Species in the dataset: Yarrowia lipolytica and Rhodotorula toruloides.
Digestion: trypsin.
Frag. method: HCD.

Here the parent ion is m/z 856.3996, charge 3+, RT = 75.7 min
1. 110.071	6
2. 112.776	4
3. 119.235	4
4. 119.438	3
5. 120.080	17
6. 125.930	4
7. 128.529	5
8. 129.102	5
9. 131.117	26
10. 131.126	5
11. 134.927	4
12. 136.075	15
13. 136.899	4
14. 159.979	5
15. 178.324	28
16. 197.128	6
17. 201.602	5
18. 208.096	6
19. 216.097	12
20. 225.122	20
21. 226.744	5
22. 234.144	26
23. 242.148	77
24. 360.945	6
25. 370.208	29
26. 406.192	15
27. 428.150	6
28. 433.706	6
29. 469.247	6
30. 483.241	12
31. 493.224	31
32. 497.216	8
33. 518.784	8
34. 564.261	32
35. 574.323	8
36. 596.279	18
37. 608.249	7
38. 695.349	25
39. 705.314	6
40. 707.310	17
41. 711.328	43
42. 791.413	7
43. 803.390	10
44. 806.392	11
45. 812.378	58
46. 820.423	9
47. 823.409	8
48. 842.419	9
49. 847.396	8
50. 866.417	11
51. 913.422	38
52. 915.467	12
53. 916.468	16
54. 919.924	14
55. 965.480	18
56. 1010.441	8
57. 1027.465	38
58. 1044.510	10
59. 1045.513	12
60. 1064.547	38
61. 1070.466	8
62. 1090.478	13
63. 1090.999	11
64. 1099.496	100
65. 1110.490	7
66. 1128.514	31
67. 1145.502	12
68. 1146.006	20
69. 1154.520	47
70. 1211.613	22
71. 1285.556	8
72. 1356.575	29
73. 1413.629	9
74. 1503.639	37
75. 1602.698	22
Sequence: LQQPFDHVVFC(nem)TNTTFASGDSK
ID confidence: 0.99
Mods: N-ethylmaleimide on C11
Elemental formula: C114H167N29O37S
Calculated monoisotopic mass: 2566.1798 Da
Intensity explained: 71%
Cleavages seen: 16 of 21
Observed mass: 2566.177 Da
Residues the ladder does not order: L1-Q2, P4-D6, G19-D20, S21-K22
Peak annotations: 110.071 [H immonium] | 120.080 [F immonium] | 129.102 [y(1)-18] | 216.097 [TN internal] | 225.122 [b(2)-17] | 234.144 [y(2)] | 242.148 [b(2)] | 370.208 [b(3)] | 406.192 [y(4)] | 433.706 [b(7)^2+] | 483.241 [b(8)^2+] | 493.224 [y(5)] | 497.216 [PFDH internal] | 564.261 [y(6)] | 596.279 [PFDHV internal] | 695.349 [PFDHVV internal] | 711.328 [y(7)] | 812.378 [y(8)] | 866.417 [b(7)] | 913.422 [y(9)] | 919.924 [y(16)^2+] | 965.480 [b(8)] | 1010.441 [y(10)-17] | 1027.465 [y(10)] | 1064.547 [b(9)] | 1090.478 [y(19)-18^2+] | 1099.496 [y(19)^2+] | 1110.490 [y(11)-18] | 1128.514 [y(11)] | 1154.520 [y(20)-18^2+] | 1211.613 [b(10)] | 1356.575 [y(12)] | 1503.639 [y(13)] | 1602.698 [y(14)]